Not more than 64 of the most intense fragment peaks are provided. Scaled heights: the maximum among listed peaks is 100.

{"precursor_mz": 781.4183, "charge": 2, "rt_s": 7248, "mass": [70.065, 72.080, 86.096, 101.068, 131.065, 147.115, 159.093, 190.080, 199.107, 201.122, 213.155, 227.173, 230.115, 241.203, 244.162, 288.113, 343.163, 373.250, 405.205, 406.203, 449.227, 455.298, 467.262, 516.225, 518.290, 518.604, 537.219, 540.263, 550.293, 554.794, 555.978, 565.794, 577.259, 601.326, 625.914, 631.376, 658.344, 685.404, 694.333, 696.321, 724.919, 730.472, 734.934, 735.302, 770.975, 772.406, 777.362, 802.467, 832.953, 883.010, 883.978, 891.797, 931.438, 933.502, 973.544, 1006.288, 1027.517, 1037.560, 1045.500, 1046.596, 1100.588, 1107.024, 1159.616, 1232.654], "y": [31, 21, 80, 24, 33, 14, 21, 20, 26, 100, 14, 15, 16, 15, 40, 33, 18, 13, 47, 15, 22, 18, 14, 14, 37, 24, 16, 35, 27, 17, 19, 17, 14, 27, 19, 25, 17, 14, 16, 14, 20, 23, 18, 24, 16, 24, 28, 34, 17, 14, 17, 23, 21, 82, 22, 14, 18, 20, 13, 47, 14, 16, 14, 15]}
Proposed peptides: {"DLTDALMK(carb)ILTER": "90%"}
Mods: carbamylation on K8; Molecular formula: C66H116N18O23S; Monoisotopic mass: 1560.8181 Da; Error: +2.5 ppm; Matched intensity: 38%; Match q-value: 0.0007
Fragment assignments: 405.205 -> y3 | 518.290 -> y4 | 631.376 -> y5 | 802.467 -> y6 | 933.502 -> y7 | 467.262 -> y7++ | 1046.596 -> y8 | 1232.654 -> y10 | 516.225 -> b5 | 931.438 -> b8 | 1100.588 -> y9-NH3 | 658.344 -> y11-H2O++ | 1027.517 -> b9-NH3 | 201.122 -> a2 | 772.406 -> p-H2O++ | 86.096 -> immonium L/I

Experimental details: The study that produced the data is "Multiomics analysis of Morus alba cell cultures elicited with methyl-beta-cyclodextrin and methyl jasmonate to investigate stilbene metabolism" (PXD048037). Organism of origin: Morus alba. Conditions of this sample: material: suspension culture cells; extract: total protein, phenol extraction, tryptic digest. Protein digestion was performed with trypsin. Data were collected with CID fragmentation on 6550 iFunnel Q-TOF LC/MS.